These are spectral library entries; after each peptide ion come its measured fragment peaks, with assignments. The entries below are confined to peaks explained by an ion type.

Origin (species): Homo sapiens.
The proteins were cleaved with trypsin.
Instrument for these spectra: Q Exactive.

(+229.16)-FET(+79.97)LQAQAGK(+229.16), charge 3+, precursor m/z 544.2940
120.080:4 "F immonium"
172.108:6 "int(QA-CO)"
200.103:15 "int(QA)"
217.152:5 "y2²⁺"
230.170:75 "intact tag"
349.243:10 "a1"
376.275:39 "y1"
377.238:31 "b1"
433.296:88 "y2"
478.285:13 "a2"
488.268:3 "b2-H2O"
504.333:90 "y3"
506.280:40 "b2"
589.317:100 "b3-H3PO4"
614.381:4 "y4-H2O"
615.365:25 "y4-NH3"
632.392:13 "y4"
702.401:63 "b4-H3PO4"
830.460:23 "b5-H3PO4"
901.496:5 "b6-H3PO4"
Match probability: 0.99

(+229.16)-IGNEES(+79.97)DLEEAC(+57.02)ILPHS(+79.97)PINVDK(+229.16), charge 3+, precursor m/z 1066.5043
110.071:24 "H immonium"
133.042:8 "C(cam) immonium"
230.169:100 "intact tag"
315.259:8 "a1"
343.253:19 "b1"
376.274:83 "y1"
400.276:8 "b2"
402.116:9 "int(PHS(+79.97))"
491.301:18 "y2"
514.317:6 "b3"
590.371:11 "y3"
643.361:8 "b4"
704.412:24 "y4"
914.546:42 "y6"
956.449:18 "b7-H3PO4"
983.569:19 "y7-H3PO4"
1054.420:10 "b7"
1055.422:12 "b7 isotope"
1069.532:8 "b8-H3PO4"
1198.575:11 "b9-H3PO4"
1199.570:12 "b9-H3PO4 isotope"
Match probability: 0.99

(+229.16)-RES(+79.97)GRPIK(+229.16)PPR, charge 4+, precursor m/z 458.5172
112.087:30 "R-NH3 immonium"
157.108:10 "y1-H2O"
158.092:15 "y1-NH3"
175.119:55 "y1"
193.639:26 "b1²⁺"
230.170:96 "intact tag"
255.145:24 "y2-NH3"
272.172:11 "y2"
352.197:31 "y3-NH3"
363.744:15 "y4²⁺"
369.224:40 "y3"
420.287:13 "y5²⁺"
434.023:80 "precursor-H3PO4⁴⁺"
434.270:63 "precursor-H3PO4⁴⁺ isotope"
468.813:100 "y6²⁺"
498.286:10 "b2-NH3"
568.401:20 "int(PIK(+229.16))"
641.357:10 "b4-H3PO4"
936.620:11 "y6"
Match probability: 0.99

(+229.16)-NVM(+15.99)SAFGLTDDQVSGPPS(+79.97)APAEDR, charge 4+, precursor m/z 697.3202
120.081:100 "F immonium"
175.119:59 "y1"
230.170:77 "intact tag"
290.145:25 "y2"
344.212:36 "b1"
413.165:29 "y7²⁺"
415.286:28 "a2"
443.280:85 "b2"
526.319:20 "b3-CH4SO"
587.278:49 "y5"
590.316:30 "b3"
613.348:25 "b4-CH4SO"
658.316:17 "y6"
659.337:36 "b4-H2O"
677.345:58 "b4"
684.384:23 "b5-CH4SO"
720.390:18 "a5"
727.334:30 "y7-H3PO4"
748.384:50 "b5"
824.387:77 "y8-H3PO4"
888.472:21 "b7-CH4SO"
895.450:18 "b6"
921.444:21 "y9-H3PO4"
952.471:32 "b7"
978.462:34 "y10-H3PO4"
1065.490:43 "y11-H3PO4"
Match probability: 0.99

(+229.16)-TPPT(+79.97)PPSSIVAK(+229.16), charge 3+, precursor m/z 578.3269
157.097:6 "int(PS-CO)"
167.081:4 "int(PS-H2O)"
167.118:4 "int(PP-CO)"
185.092:4 "int(PS)"
195.113:5 "int(PP)"
230.170:58 "intact tag"
264.134:6 "int(PPS-H2O)"
282.144:7 "int(PPS)"
303.222:15 "a1"
331.217:87 "b1"
376.126:4 "int(PPT(+79.97))"
376.275:70 "y1"
428.270:7 "b2"
430.286:20 "y2-NH3"
447.312:100 "y2"
514.323:4 "y8²⁺"
546.381:75 "y3"
608.359:95 "b4-H3PO4"
659.463:12 "y4"
706.339:4 "b4"
746.496:13 "y5"
833.527:10 "y6"
930.580:15 "y7"
Match probability: 0.99